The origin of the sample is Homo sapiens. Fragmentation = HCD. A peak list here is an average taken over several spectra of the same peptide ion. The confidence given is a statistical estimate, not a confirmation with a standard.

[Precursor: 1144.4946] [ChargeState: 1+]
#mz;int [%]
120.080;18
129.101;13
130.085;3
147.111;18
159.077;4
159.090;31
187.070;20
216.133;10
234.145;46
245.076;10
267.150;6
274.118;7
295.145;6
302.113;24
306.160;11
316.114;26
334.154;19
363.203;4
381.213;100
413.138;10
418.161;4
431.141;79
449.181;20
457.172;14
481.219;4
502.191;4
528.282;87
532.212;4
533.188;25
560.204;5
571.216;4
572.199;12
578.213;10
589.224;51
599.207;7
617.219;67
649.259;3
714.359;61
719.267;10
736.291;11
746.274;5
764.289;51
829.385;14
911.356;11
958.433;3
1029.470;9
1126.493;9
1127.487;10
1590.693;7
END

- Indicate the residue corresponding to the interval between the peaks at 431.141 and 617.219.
  Observed difference: 186.078. Matching residue: tryptophan (W). Residue mass: 186.079.

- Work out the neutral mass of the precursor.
  Computed: 1143.487 Da. Method: (m/z − 1.00728) × 1.

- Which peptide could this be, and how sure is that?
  {"DAEDWFFSK": "99%"}

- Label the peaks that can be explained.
  - y3, 381.213
- y4, 528.282
- b4, 431.141
- b5, 617.219
- y5, 714.359
- b6, 764.289
- a5, 589.224
- y2, 234.145
- immonium W, 159.090
- b3, 316.114
- DW internal, 302.113
- b2, 187.070
- DWF internal, 449.181
- WF internal, 334.154
- y1, 147.111
- immonium F, 120.080
- y6, 829.385
- y1-H2O, 129.101
- a6, 736.291
- b7, 911.356
- WF-CO internal, 306.160
- y2-H2O, 216.133
- ED internal, 245.076
- prec-H2O iso1, 1127.487
- y8, 1029.470
- prec-H2O, 1126.493
- DW-CO internal, 274.118
- b5-H2O, 599.207
- FF internal, 295.145
- FF-CO internal, 267.150
- b6-H2O, 746.274
- WFF internal, 481.219
- a2, 159.077
- y3-H2O, 363.203
- AEDW internal, 502.191
- y7, 958.433

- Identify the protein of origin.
  Keratin, type I cytoskeletal 17 (KRT17, Q04695), residues 270 to 278.